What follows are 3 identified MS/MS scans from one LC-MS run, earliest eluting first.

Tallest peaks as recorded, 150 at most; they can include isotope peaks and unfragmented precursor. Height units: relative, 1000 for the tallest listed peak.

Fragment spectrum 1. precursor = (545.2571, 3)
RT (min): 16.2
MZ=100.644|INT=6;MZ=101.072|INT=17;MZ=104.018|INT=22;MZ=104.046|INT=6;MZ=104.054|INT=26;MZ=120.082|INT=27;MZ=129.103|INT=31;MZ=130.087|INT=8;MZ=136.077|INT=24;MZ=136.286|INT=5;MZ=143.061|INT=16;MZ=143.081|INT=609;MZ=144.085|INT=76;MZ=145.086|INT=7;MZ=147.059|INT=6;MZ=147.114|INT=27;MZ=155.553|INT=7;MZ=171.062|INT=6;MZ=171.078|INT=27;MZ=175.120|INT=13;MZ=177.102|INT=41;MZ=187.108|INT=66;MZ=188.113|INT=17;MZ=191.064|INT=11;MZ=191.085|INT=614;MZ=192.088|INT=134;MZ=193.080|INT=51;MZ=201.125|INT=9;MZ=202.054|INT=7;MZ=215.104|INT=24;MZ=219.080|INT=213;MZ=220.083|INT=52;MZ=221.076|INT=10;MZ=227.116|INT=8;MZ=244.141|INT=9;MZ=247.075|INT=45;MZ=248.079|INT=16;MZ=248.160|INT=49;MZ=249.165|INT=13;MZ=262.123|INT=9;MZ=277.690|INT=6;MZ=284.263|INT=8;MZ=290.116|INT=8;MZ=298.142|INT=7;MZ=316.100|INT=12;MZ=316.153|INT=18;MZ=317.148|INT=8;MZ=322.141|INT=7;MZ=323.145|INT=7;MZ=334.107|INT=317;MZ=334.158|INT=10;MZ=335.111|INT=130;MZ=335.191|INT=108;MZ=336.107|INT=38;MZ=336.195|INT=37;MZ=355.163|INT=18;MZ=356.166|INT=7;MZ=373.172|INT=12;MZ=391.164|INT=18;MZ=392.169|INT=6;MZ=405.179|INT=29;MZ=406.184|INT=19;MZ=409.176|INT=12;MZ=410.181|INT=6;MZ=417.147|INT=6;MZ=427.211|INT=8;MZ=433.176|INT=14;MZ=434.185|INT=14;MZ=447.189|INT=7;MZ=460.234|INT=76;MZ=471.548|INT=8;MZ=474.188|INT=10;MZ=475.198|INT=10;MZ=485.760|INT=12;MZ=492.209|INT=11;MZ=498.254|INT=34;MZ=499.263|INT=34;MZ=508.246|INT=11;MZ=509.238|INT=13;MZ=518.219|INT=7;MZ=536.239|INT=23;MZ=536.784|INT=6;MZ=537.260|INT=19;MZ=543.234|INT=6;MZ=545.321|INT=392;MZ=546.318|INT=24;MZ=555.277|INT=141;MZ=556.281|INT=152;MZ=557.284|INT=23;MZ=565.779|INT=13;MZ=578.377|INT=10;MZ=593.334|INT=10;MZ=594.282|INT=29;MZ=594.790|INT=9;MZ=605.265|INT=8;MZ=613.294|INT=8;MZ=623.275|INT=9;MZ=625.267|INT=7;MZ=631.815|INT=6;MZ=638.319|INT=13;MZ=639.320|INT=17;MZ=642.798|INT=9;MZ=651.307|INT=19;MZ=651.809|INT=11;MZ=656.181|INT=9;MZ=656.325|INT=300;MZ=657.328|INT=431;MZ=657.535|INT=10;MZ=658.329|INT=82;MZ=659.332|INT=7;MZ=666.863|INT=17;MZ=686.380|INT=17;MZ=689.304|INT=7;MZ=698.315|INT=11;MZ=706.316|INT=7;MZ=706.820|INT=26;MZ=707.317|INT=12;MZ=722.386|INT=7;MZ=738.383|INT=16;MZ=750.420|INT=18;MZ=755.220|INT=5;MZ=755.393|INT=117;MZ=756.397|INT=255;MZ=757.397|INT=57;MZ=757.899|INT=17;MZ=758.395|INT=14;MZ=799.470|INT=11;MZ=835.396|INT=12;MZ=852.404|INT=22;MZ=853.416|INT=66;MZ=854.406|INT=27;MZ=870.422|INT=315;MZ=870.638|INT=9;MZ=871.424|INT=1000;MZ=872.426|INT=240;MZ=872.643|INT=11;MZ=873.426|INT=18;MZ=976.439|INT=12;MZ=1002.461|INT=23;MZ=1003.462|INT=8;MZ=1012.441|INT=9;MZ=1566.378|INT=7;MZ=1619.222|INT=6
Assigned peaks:
177.102 → a2
594.282 → y11^2
120.082 → imm(F)
706.820 → y13-NH3^2
136.077 → imm(Y)
651.307 → y12^2
537.260 → y9^2
750.420 → y6
101.072 → imm(Q)
565.779 → y10^2
175.120 → y1
707.317 → y13-NH3^2 M+1
485.760 → y8^2
651.809 → y12^2 M+1
578.377 → y4
642.798 → y12-NH3^2
543.234 → b6-H2O
Peptide matches:
  GFQNGGCGYGDFKKR, probability 90%
Elemental formula: C71H104N22O21S; Matched intensity: 4%; Cleavages seen: 8 of 14; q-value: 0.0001; Protein: Tryptophan--tRNA ligase (trpS, B2ULC6); Location: 252-266; Residues whose order the peaks leave open: G1-Q3, G8-Y9, G10-D11, F12-K14
Probably co-isolated: SMDVTGYSTK, 2+, precursor 544.75. Ions: y1 147.114, b2 219.080, y2 248.160, b3 334.107, y3 335.191, b4 433.176, y4 498.254, y5 555.277, y6 656.325, y7 755.393, y8 870.422

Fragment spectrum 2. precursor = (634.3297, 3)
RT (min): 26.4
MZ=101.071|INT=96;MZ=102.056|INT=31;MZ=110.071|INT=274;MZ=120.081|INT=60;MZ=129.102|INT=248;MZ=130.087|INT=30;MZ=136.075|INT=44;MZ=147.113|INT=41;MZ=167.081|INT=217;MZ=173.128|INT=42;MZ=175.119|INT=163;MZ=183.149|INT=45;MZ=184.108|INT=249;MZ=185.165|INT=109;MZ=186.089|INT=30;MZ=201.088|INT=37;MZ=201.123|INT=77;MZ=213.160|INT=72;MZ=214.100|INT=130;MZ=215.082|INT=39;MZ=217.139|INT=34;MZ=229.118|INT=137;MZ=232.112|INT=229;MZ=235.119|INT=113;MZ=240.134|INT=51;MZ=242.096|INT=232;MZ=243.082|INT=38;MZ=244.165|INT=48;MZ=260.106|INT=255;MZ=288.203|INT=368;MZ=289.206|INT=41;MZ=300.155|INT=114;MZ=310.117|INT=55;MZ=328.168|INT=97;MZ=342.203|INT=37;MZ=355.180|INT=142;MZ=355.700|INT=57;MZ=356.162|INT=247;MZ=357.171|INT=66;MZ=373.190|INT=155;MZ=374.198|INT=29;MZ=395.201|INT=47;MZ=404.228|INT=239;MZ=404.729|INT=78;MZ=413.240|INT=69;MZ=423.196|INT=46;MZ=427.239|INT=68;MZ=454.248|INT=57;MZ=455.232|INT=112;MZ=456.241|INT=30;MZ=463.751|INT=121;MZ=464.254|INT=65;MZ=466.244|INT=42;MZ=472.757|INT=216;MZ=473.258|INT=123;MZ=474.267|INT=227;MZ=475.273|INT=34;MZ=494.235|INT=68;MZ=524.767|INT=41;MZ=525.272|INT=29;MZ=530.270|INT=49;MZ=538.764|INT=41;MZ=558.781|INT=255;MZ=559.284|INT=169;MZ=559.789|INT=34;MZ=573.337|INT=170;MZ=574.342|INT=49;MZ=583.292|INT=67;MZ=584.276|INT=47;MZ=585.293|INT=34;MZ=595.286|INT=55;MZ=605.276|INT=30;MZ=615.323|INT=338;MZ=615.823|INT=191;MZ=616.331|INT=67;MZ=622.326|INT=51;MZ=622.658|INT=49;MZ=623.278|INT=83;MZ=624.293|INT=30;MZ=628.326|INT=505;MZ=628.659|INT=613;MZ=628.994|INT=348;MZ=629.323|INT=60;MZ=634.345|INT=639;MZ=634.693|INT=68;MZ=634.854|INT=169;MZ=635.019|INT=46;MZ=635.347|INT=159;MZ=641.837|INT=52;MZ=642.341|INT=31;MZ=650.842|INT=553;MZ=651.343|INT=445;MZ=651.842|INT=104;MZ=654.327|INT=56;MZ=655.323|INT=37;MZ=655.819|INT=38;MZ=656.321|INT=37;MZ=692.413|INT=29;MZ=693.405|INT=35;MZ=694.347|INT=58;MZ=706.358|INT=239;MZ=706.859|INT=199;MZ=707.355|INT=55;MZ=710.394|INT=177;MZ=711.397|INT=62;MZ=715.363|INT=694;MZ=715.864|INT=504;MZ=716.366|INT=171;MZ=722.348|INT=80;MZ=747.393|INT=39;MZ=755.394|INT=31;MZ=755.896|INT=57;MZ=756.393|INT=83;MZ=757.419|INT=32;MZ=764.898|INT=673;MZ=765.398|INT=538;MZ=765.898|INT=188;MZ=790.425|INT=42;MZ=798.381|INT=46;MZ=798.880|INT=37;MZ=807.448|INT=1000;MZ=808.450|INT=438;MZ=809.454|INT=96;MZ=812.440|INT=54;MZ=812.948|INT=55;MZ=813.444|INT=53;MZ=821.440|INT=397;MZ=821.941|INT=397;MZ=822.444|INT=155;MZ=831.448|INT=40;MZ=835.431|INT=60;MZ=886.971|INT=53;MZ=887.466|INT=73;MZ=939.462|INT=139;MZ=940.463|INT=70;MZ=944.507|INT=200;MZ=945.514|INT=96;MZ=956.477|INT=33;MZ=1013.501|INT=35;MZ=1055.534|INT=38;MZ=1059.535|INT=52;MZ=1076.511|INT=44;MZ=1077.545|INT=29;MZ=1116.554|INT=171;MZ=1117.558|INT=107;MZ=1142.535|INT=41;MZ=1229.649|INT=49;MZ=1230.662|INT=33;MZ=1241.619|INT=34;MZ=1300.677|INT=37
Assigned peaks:
807.448 → y7
715.363 → y13^2
764.898 → y14^2
628.659 → p-H2O^3 M+1
650.842 → y12^2
765.398 → y14^2 M+1
628.326 → p-H2O^3
715.864 → y13^2 M+1
651.343 → y12^2 M+1
808.450 → y7 M+1
821.440 → y15^2
821.941 → y15^2 M+1
288.203 → y2
628.994 → p-H2O^3 M+2
615.323 → y11^2
110.071 → imm(H)
558.781 → y10^2
260.106 → b2
356.162 → b3-NH3
706.358 → y13-H2O^2
404.228 → y7^2
242.096 → b2-H2O
232.112 → a2
474.267 → y4
472.757 → y8^2
944.507 → y8
706.859 → y13-H2O^2 M+1
615.823 → y11^2 M+1
765.898 → y14^2 M+2
710.394 → y6
1116.554 → y10
716.366 → y13^2 M+2
573.337 → y5
559.284 → y10^2 M+1
175.119 → y1
373.190 → b3
822.444 → y15^2 M+2
355.180 → b3-H2O
939.462 → b9-H2O
229.118 → internal VE
473.258 → y8^2 M+1
463.751 → y8-H2O^2
300.155 → internal VEA
235.119 → internal HP
455.232 → b4-NH3
185.165 → internal IV-CO
1117.558 → y10 M+1
651.842 → y12^2 M+2
101.071 → a1
809.454 → y7 M+2
945.514 → y8 M+1
756.393 → y14-H2O^2 M+1
404.729 → y7^2 M+1
201.123 → internal VE-CO
213.160 → internal IV
940.463 → b9-H2O M+1
413.240 → internal IVEA
583.292 → b5-H2O
464.254 → y8-H2O^2 M+1
711.397 → y6 M+1
629.323 → p-H2O^3 M+3
755.896 → y14-H2O^2
454.248 → b4-H2O
355.700 → y6^2
654.327 → b6-H2O
310.117 → internal GDH
812.948 → y15-H2O^2 M+1
707.355 → y13-H2O^2 M+2
812.440 → y15-H2O^2
813.444 → y15-H2O^2 M+2
1059.535 → y9
641.837 → y12-H2O^2
574.342 → y5 M+1
530.270 → y9^2
1229.649 → y11
584.276 → b5-NH3
798.381 → b15-H2O^2
423.196 → internal LGDH
1076.511 → b10-H2O
790.425 → y7-NH3
538.764 → b10-H2O^2
289.206 → y2 M+1
243.082 → b2-NH3
655.819 → b12-H2O^2
798.880 → b15-H2O^2 M+1
201.088 → internal EA
1300.677 → y12
656.321 → b12-H2O^2 M+1
342.203 → internal IVE
559.789 → y10^2 M+2
475.273 → y4 M+1
1230.662 → y11 M+1
102.056 → imm(E)
642.341 → y12-H2O^2 M+1
Peptide matches:
  QMIVEALGDHPHVGEIR, probability 99%
Elemental formula: C82H133N25O25S; Matched intensity: 80%; Cleavages seen: 14 of 16; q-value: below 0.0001; Protein: Adenosylmethionine-8-amino-7-oxononanoate aminotransferase (bioA, B2UNW1); Location: 356-372; Residues whose order the peaks leave open: Q1-M2, G14-E15

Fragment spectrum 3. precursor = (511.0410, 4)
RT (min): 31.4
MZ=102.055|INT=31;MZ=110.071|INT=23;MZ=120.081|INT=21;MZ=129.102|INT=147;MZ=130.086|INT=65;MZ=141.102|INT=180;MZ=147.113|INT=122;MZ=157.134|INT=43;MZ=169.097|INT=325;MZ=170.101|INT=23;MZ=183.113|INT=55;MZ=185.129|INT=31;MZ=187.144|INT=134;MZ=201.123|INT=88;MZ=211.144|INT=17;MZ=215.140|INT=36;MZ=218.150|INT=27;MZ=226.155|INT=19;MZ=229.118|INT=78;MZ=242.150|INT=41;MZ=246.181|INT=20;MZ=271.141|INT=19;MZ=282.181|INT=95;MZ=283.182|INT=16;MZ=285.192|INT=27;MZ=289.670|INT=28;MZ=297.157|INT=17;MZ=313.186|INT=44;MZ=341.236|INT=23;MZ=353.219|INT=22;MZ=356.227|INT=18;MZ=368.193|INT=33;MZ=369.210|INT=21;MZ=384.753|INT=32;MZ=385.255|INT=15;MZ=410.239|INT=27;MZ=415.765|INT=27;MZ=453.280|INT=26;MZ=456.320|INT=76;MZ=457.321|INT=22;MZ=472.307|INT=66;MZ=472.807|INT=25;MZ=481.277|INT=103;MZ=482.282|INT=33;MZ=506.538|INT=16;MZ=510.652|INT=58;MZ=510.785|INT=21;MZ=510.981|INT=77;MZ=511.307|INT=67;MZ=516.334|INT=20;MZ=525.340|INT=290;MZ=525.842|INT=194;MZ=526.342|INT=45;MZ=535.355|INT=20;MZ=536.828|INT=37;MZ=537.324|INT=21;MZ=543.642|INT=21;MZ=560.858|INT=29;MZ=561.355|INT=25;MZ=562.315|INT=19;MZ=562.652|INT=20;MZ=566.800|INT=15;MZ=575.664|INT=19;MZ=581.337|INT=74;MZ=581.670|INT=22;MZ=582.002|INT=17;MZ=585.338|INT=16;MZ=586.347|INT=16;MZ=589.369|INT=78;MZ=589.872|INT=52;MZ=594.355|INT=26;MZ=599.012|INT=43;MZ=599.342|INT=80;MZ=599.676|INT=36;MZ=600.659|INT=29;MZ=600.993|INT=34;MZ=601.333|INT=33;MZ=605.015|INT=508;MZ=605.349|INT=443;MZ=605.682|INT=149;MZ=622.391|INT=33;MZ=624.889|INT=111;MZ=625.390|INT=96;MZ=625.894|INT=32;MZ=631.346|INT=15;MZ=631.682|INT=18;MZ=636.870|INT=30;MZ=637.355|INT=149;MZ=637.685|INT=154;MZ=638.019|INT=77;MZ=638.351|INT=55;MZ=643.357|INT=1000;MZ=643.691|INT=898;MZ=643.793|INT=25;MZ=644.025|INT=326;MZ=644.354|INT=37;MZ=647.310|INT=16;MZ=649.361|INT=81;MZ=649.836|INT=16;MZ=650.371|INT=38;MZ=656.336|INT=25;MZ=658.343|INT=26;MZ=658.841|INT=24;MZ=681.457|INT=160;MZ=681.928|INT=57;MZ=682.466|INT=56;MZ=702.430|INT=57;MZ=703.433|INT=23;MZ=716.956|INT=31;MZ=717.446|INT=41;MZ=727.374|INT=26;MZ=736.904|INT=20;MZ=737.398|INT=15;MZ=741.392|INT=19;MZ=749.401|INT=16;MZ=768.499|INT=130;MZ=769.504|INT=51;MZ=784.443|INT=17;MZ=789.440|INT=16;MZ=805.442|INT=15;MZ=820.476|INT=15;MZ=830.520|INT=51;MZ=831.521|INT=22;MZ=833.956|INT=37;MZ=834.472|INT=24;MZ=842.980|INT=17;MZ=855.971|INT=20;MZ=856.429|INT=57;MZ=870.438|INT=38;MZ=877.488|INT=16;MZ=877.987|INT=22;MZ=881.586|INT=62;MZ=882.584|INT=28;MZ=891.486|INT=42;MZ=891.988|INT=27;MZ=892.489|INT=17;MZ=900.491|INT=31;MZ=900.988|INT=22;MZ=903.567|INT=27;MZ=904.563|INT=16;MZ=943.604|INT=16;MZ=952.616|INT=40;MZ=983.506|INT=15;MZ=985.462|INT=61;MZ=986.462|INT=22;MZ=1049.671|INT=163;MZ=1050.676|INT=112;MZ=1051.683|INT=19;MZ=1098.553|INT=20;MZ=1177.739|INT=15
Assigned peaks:
643.357 → y17^3
643.691 → y17^3 M+1
605.015 → y16^3
605.349 → y16^3 M+1
644.025 → y17^3 M+2
605.682 → y16^3 M+2
129.102 → y1-H2O
147.113 → y1
201.123 → a2
229.118 → b2
581.337 → y15^3
472.307 → y8^2
130.086 → y1-NH3
702.430 → y6
830.520 → y7
536.828 → y9^2
644.354 → y17^3 M+3
102.055 → imm(E)
636.870 → y11^2
415.765 → y7^2
218.150 → y2
472.807 → y8^2 M+1
703.433 → y6 M+1
581.670 → y15^3 M+1
831.521 → y7 M+1
543.642 → y14^3
537.324 → y9^2 M+1
1098.553 → b10
736.904 → y13^2
356.227 → internal LKN
582.002 → y15^3 M+2
943.604 → y8
506.538 → p-H2O^4
805.442 → b14^2
Peptide matches:
  LDALRAEAEELKNRLTAK, probability 99%
Elemental formula: C87H153N27O29; Matched intensity: 45%; Cleavages seen: 13 of 17; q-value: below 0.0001; Protein: Transposase IS3/IS911 family protein (Amuc_0127, B2ULS7); Location: 107-124; Residues whose order the peaks leave open: A6-E7, A8-E9, N13-R14, L15-T16

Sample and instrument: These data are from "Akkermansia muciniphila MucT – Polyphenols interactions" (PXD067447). Organism(s): Akkermansia muciniphila ATCC BAA-835. Experimental condition: strain: MucT (ATCC BAA-835); material: cells; medium: basal medium; treatment: vehicle control; time: 21 h. Proteolysis: trypsin. The instrument was Orbitrap Exploris 480, and the fragmentation method was HCD.